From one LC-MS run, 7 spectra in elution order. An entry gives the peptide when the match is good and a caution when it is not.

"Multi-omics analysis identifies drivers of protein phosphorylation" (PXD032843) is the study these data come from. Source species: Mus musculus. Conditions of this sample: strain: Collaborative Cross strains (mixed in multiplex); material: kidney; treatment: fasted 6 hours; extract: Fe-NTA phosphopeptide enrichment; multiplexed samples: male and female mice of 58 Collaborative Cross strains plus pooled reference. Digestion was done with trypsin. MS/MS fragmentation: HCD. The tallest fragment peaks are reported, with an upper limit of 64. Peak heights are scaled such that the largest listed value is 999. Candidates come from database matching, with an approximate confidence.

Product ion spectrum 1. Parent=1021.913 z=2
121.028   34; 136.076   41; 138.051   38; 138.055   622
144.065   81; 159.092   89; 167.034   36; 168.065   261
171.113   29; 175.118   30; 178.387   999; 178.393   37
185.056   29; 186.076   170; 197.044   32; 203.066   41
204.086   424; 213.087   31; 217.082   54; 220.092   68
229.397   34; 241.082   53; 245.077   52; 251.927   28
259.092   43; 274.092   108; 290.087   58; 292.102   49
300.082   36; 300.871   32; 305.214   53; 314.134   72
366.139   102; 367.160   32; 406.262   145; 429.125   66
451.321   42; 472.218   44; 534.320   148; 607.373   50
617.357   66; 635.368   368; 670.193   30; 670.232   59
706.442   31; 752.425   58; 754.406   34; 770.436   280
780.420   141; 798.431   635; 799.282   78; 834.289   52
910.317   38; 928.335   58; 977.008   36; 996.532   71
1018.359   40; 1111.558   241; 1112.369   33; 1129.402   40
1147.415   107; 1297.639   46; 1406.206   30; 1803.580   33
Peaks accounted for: immonium Y (136.076) | immonium W (159.092) | y2-NH3 (203.066) | y2 (220.092) | cleaved tag (305.214) | int. PTD (314.134) | b1 (406.262) | b2 (534.320) | a3 (607.373) | b3-H2O (617.357) | b3 (635.368) | a4 (770.436) | b4-H2O (780.420) | b4 (798.431) | y7-H3PO4 (834.289) | b6 (996.532) | b7 (1111.558) | y10-H3PO4 (1147.415) | b8 (1297.639)
Top candidate: [TMTpro]-TQTYPTDWS[Phospho]DDESN
Confidence: 95%
Other candidates: n/a
Formula: C77[13C]7H121N18[15N]2O37P
Matched intensity: 39%
Backbone bonds with an ion: 8 of 13
Protein: Protein kinase C and casein kinase substrate in neurons protein 2 (Pacsin2, Q9WVE8)
Residues: 391-404
Specificity: one end was not made by the enzyme

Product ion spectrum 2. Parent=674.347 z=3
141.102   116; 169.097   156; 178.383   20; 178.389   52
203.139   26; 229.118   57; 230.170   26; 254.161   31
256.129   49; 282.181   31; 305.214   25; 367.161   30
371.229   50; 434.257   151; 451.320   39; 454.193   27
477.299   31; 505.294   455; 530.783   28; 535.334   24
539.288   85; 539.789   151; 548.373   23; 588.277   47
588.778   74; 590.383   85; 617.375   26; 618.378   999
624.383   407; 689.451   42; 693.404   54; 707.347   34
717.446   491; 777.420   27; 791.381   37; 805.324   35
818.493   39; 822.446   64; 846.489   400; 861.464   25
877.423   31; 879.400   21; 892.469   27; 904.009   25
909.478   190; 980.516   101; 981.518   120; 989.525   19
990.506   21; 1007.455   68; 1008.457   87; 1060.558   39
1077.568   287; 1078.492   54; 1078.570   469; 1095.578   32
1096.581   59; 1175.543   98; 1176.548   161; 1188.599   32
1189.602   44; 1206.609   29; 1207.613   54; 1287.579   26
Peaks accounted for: int. PA-CO (141.102) | int. PA (169.097) | y2 (203.139) | int. VE (229.118) | int. PR (254.161) | int. PAS (256.129) | int. PAL (282.181) | cleaved tag (305.214) | y4 (371.229) | b1 (434.257) | a2 (477.299) | b2 (505.294) | int. PRPAL (535.334) | y11-H3PO4(2+) (539.288) | y11(2+) (588.277) | a3 (590.383) | b3 (618.378) | y6 (624.383) | a4 (689.451) | y7-H3PO4 (693.404) | b4 (717.446) | y7 (791.381) | a5 (818.493) | y8-H3PO4 (822.446) | b5 (846.489) | y9-H3PO4 (909.478) | y10-H3PO4 (980.516) | y10-H3PO4 13C (981.518) | y9 (1007.455) | y9 13C (1008.457) | y11-H3PO4 (1077.568) | y10 (1078.492) | y11 (1175.543) | y12-H3PO4 (1206.609)
Top candidate: [TMTpro]-EALVEPASES[Phospho]PRPALA
Confidence: 99%
Other candidates: n/a
Formula: C79[13C]7H143N20[15N]2O31P
Matched intensity: 75%
Backbone bonds with an ion: 11 of 15
Protein: Na(+)/H(+) exchange regulatory cofactor NHE-RF1 (Nherf1, P70441)
Residues: 266-281
Specificity: one end was not made by the enzyme

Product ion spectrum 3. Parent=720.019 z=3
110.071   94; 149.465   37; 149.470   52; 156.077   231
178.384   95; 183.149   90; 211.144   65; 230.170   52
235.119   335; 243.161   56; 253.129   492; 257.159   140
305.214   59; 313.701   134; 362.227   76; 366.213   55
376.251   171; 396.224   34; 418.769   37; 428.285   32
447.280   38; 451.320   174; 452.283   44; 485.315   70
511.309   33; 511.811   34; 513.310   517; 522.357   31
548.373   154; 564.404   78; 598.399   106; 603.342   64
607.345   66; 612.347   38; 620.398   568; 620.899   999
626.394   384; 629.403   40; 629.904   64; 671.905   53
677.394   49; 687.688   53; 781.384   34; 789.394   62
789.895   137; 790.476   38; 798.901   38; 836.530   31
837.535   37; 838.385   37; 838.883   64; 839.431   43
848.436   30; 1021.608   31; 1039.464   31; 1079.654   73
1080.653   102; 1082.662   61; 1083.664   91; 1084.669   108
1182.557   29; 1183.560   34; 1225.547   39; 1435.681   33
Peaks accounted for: immonium H (110.071) | y1 (156.077) | y2-H2O (235.119) | y2 (253.129) | b2(2+) (257.159) | cleaved tag (305.214) | b3(2+) (313.701) | b4(2+) (362.227) | y3 (366.213) | b1 (376.251) | int. PLGQ (396.224) | b5(2+) (418.769) | b6(2+) (447.280) | a2 (485.315) | b7(2+) (511.309) | b7(2+) 13C (511.811) | b2 (513.310) | a3 (598.399) | b3 (626.394) | b5 (836.530) | y8-H3PO4 (838.385) | b7 (1021.608) | y10-H3PO4 (1039.464)
Top candidate: [TMTpro]-AHLPLGQSNSC[Carbamidomethyl]GS[Phospho]VLPH
Confidence: 50%
Other candidates: [TMTpro]-AHLPLGQSNS[Phospho]C[Carbamidomethyl]GSVLPH (35%); [TMTpro]-AHLPLGQS[Phospho]NSC[Carbamidomethyl]GSVLPH (15%)
The peaks do not settle the modification site.
Protein: Pleckstrin homology-like domain family B member 2 (Phldb2, Q8K1N2)
Residues: 921-937

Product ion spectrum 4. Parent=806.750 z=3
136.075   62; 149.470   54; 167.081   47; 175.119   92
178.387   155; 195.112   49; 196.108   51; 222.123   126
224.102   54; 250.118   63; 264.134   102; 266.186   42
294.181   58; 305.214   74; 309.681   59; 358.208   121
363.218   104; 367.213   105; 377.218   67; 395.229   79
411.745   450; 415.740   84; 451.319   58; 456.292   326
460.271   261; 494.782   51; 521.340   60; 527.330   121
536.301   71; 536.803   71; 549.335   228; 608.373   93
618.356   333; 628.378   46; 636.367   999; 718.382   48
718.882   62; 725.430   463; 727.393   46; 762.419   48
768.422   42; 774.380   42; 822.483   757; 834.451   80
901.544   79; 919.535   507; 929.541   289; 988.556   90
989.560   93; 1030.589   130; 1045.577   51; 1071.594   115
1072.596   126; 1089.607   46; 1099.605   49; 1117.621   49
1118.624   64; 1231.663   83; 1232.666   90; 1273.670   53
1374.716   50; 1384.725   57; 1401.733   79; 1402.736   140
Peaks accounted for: y1 (175.119) | int. PP (195.112) | int. PPV (294.181) | cleaved tag (305.214) | y7(2+) (363.218) | int. PPVT (395.229) | y8(2+) (411.745) | y4 (456.292) | y9(2+) (460.271) | y10-H3PO4(2+) (494.782) | a2 (521.340) | y5 (527.330) | b2 (549.335) | a3 (608.373) | b3-H2O (618.356) | y6 (628.378) | b3 (636.367) | y7 (725.430) | y8 (822.483) | a6 (901.544) | y9 (919.535) | b6 (929.541) | y10-H3PO4 (988.556) | y10-H3PO4 13C (989.560) | b7 (1030.589) | y11-H3PO4 (1089.607) | b8-H2O (1099.605) | b8 (1117.621) | b8 13C (1118.624) | b9 (1231.663) | b9 13C (1232.666) | b11-H3PO4 (1401.733)
Top candidate: [TMTpro]-PFSPPVTSNTS[Phospho]PPPTAPLAR
Confidence: 98%
Other candidates: n/a
Formula: C100[13C]7H170N25[15N]2O34P
Matched intensity: 73%
Backbone bonds with an ion: 13 of 19
Protein: F-BAR domain only protein 2 (Fcho2, Q3UQN2)
Residues: 485-504

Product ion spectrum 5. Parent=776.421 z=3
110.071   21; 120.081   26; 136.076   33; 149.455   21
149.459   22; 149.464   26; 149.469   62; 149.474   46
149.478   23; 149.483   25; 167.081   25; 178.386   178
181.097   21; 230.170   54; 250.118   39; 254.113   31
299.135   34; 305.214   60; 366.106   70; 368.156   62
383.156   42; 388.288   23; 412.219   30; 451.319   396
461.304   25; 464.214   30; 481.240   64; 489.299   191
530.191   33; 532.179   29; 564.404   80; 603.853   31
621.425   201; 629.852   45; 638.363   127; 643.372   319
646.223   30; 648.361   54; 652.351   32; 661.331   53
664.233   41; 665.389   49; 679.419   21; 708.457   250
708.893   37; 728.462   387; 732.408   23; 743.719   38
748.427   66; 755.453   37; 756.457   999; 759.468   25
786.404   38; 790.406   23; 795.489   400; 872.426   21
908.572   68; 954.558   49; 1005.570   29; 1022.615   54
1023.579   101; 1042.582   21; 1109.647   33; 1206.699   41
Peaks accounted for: int. PSN (299.135) | cleaved tag (305.214) | int. PTS[Phospho] (366.106) | int. PSNL (412.219) | y1 (451.319) | a2 (461.304) | b2 (489.299) | y2 (564.404) | y9(2+) (603.853) | y3 (621.425) | y10-H3PO4(2+) (638.363) | b4 (643.372) | int. PTS[Phospho]PSN (664.233) | y4 (708.457) | a5 (728.462) | b5 (756.457) | y12(2+) (786.404) | y5 (795.489) | y6 (908.572) | b7 (954.558) | y7 (1022.615) | b8-H3PO4 (1023.579) | y8 (1109.647) | y9 (1206.699)
Top candidate: [TMTpro]-PSPGIPTS[Phospho]PSNLSSGLK[TMTpro]
Confidence: 98%
Other candidates: n/a
Formula: C87[13C]14H170N21[15N]4O34P
Matched intensity: 72%
Backbone bonds with an ion: 13 of 16
Protein: Regulation of nuclear pre-mRNA domain-containing protein 2 (Rprd2, Q6NXI6)
Residues: 497-513

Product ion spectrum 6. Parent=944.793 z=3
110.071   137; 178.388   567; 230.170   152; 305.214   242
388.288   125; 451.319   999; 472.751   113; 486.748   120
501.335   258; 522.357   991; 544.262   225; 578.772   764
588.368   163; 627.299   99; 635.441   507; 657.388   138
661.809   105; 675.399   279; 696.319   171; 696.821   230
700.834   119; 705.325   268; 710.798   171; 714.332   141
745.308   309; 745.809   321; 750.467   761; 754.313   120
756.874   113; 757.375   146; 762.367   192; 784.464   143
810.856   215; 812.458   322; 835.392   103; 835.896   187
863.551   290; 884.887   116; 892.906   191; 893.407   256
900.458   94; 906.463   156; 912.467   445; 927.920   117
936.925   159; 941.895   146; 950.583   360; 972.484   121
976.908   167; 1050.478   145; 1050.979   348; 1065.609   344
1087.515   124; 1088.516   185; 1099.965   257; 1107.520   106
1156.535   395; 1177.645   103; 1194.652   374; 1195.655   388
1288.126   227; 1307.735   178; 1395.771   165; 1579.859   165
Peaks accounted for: immonium H (110.071) | cleaved tag (305.214) | y1 (451.319) | b6(2+) (486.748) | b2 (501.335) | y2 (522.357) | b7(2+) (544.262) | b8-H3PO4(2+) (578.772) | b3 (588.368) | b9-H3PO4(2+) (627.299) | y3 (635.441) | b4-H2O (657.388) | b4 (675.399) | b10-H2O(2+) (710.798) | b11-H3PO4(2+) (714.332) | y4 (750.467) | b11-H2O(2+) (754.313) | a5 (784.464) | b12-H2O(2+) (810.856) | b5 (812.458) | b13-H3PO4(2+) (835.392) | b13-H3PO4(2+) 13C (835.896) | y5 (863.551) | b14-H3PO4(2+) (892.906) | b14-H3PO4(2+) 13C (893.407) | b14(2+) (941.895) | y6 (950.583) | b6 (972.484) | b17-H3PO4(2+) (1050.478) | b17-H3PO4(2+) 13C (1050.979) | y7 (1065.609) | b7 (1087.515) | b8-H3PO4 (1156.535) | y8 (1194.652) | y8 13C (1195.655) | y9 (1307.735)
Top candidate: [TMTpro]-PVSSHC[Carbamidomethyl]DS[Phospho]PSSIEDSLDLAK[TMTpro]
Confidence: 99%
Other candidates: n/a
Formula: C104[13C]14H193N26[15N]4O45PS
Matched intensity: 67%
Backbone bonds with an ion: 15 of 19

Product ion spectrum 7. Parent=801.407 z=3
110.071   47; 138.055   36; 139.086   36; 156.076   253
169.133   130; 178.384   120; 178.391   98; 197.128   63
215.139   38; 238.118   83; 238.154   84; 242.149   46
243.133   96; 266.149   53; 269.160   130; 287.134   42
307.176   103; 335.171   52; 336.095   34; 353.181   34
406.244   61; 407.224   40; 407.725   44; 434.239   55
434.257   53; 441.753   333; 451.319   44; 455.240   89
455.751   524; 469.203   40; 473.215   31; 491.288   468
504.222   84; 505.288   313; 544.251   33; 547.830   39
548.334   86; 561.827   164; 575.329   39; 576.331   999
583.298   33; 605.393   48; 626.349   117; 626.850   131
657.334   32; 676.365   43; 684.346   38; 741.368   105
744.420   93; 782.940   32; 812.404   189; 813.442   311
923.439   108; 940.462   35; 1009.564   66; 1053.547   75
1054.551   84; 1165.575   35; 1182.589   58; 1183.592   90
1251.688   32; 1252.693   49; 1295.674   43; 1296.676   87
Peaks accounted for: immonium H (110.071) | y1 (156.076) | int. PV-CO (169.133) | int. PV (197.128) | int. LE-CO (215.139) | int. LQ (242.149) | int. LE (243.133) | y2 (269.160) | int. GTQ (287.134) | int. PAS[Phospho] (336.095) | b1 (434.257) | y3 (455.240) | int. GTQW (473.215) | a3 (548.334) | b3 (576.331) | y4 (583.298) | y5 (684.346) | y6 (741.368) | b5 (744.420) | y7 (812.404) | b6-H3PO4 (813.442) | y8-NH3 (923.439) | y8 (940.462) | b8-H3PO4 (1009.564) | y9 (1053.547) | y9 13C (1054.551) | y10 (1182.589) | b10-H3PO4 (1251.688) | y11 (1295.674)
Top candidate: [TMTpro]-EAAPAS[Phospho]PVLELQAGTQWLH
Confidence: 99%
Other candidates: n/a
Formula: C99[13C]7H166N25[15N]2O34P
Matched intensity: 48%
Backbone bonds with an ion: 14 of 18
Protein: InaD-like protein (Patj, Q63ZW7)
Residues: 897-915
Specificity: one end was not made by the enzyme